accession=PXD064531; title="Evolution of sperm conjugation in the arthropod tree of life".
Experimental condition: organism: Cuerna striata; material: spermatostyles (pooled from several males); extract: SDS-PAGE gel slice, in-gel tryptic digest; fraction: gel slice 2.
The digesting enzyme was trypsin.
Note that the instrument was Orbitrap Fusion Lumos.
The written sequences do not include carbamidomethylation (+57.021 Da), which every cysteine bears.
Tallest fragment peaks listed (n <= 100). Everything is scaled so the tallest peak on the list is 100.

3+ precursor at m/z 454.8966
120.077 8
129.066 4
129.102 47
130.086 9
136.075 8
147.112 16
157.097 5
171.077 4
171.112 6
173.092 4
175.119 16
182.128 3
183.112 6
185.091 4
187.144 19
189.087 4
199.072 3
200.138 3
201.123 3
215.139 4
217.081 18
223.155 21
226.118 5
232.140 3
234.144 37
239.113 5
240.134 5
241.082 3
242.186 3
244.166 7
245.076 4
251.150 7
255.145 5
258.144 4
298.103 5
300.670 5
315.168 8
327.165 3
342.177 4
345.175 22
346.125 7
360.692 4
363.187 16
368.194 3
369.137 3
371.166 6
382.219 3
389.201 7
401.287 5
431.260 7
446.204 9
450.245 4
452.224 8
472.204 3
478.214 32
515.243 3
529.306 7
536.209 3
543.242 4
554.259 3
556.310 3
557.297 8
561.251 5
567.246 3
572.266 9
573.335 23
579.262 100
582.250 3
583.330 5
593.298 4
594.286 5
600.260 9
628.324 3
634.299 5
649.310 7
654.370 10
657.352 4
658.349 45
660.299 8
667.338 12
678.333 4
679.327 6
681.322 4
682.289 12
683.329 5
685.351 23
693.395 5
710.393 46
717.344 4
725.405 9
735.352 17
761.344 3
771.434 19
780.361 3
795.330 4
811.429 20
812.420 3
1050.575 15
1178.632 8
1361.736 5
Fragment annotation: 129.102 -> y1-H2O, 130.086 -> y1-NH3, 147.112 -> y1, 173.092 -> y3-H2O²⁺, 234.144 -> y2, 240.134 -> int. GVT-H2O, 242.186 -> b2, 258.144 -> int. GVT, 345.175 -> y3-H2O, 346.125 -> int. TDE, 363.187 -> y3, 478.214 -> y4, 557.297 -> b5, 561.251 -> y11²⁺, 579.262 -> y5, 628.324 -> b6, 657.352 -> a7, 667.338 -> b7-H2O, 678.333 -> y6, 685.351 -> b7, 717.344 -> y7-H2O, 735.352 -> y7
Assignment: LKEEGAGVTDESK
Assignment confidence: 99%
Lower-ranked matches: none
Elemental formula: C56H95N15O24 | Error: +0.4 ppm | Bonds covered: 9 of 12 | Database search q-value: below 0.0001 | Observed mass: 1361.668 Da